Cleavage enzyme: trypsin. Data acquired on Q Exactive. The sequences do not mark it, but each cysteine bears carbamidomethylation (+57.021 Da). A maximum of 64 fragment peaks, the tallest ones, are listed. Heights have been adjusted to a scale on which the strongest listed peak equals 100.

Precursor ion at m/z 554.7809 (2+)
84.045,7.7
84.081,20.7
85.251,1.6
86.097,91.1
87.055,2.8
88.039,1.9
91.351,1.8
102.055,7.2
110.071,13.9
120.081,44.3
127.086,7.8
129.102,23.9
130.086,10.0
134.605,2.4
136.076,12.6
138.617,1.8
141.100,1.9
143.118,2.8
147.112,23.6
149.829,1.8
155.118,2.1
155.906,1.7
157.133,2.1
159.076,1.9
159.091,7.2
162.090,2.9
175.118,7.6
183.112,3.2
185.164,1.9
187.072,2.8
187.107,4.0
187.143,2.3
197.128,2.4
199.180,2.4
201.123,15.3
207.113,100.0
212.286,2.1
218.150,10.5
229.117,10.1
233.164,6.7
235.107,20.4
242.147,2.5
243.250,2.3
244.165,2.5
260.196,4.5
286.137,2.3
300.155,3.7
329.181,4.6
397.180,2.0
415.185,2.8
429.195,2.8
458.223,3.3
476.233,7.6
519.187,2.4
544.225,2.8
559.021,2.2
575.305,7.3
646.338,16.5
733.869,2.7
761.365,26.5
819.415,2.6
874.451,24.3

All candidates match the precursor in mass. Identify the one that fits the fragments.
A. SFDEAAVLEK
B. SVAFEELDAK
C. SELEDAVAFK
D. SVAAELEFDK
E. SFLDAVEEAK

Answer: E

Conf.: confident
Ions assigned:
ion	m/z
E-18 immonium	84.05
K-17 immonium	84.08
L/I immonium	86.10
D immonium	88.04
E immonium	102.06
F immonium	120.08
y1-18	129.10
y1-17	130.09
y1	147.11
internal DA-28	159.08
internal DA	187.07
y2-17	201.12
a2	207.11
y2	218.15
internal LD	229.12
b2	235.11
internal DAV	286.14
internal LDA	300.16
y3-18	329.18
internal DAVE	415.19
internal AVEE	429.20
y4-18	458.22
y4	476.23
y5	575.31
y6	646.34
y7	761.37
y8	874.45